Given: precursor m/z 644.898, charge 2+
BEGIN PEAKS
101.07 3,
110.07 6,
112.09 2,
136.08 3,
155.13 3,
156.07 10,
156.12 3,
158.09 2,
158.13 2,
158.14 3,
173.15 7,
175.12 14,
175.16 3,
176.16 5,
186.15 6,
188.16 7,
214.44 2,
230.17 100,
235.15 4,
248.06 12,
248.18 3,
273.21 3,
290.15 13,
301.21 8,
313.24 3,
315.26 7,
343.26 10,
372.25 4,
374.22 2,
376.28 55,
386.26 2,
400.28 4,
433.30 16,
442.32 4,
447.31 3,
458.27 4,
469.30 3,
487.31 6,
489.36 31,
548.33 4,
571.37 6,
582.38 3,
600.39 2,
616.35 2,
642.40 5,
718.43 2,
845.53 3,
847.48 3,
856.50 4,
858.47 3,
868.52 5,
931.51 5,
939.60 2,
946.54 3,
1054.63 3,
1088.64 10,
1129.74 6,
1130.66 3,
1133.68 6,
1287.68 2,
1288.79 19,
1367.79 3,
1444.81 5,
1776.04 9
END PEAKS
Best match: [TMT6plex]-LVEAVDGK[TMT6plex] (0.90); [TMT6plex]-IVEAVDGK[TMT6plex] (0.05)
Explained intensity: 47%; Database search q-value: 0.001; Precursor neutral mass: 1287.781 Da; Order taken from the database: none
Peaks accounted for, taking the likeliest candidate:
BEGIN PEAKS
101.07 3 <?>,
110.07 6 <?>,
112.09 2 <?>,
136.08 3 <?>,
155.13 3 <?>,
156.07 10 <?>,
156.12 3 <?>,
158.09 2 <?>,
158.13 2 <?>,
158.14 3 <?>,
173.15 7 <?>,
175.12 14 <?>,
175.16 3 <?>,
176.16 5 <?>,
186.15 6 <?>,
188.16 7 <?>,
214.44 2 <?>,
230.17 100 <cleaved tag>,
235.15 4 <?>,
248.06 12 <?>,
248.18 3 <?>,
273.21 3 <?>,
290.15 13 <?>,
301.21 8 <?>,
313.24 3 <?>,
315.26 7 <a1>,
343.26 10 <b1>,
372.25 4 <?>,
374.22 2 <?>,
376.28 55 <y1>,
386.26 2 <?>,
400.28 4 <?>,
433.30 16 <y2>,
442.32 4 <b2>,
447.31 3 <?>,
458.27 4 <?>,
469.30 3 <?>,
487.31 6 <?>,
489.36 31 <?>,
548.33 4 <y3>,
571.37 6 <b3>,
582.38 3 <?>,
600.39 2 <?>,
616.35 2 <?>,
642.40 5 <b4>,
718.43 2 <y5>,
845.53 3 <?>,
847.48 3 <y6>,
856.50 4 <b6>,
858.47 3 <?>,
868.52 5 <?>,
931.51 5 <?>,
939.60 2 <?>,
946.54 3 <y7>,
1054.63 3 <?>,
1088.64 10 <?>,
1129.74 6 <?>,
1130.66 3 <?>,
1133.68 6 <?>,
1287.68 2 <?>,
1288.79 19 <parent>,
1367.79 3 <?>,
1444.81 5 <?>,
1776.04 9 <?>
END PEAKS

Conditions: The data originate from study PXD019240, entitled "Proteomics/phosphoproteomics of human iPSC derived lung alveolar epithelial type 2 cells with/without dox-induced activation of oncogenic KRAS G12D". The sample was obtained from Homo sapiens. Sample details: strain: iPSC line with NKX2-1 GFP and SFTPC tdTomato reporters; material: iPSC-derived alveolar epithelial type 2 cells; genotype: doxycycline-inducible KRAS G12D in AAVS1; extract: whole proteome; tmt mix: doxycycline vs vehicle. The proteins had been digested by trypsin. Which instrument? Q Exactive HF-X. Fragment m/z values are singly charged equivalents where a charge could be assigned, and as recorded otherwise.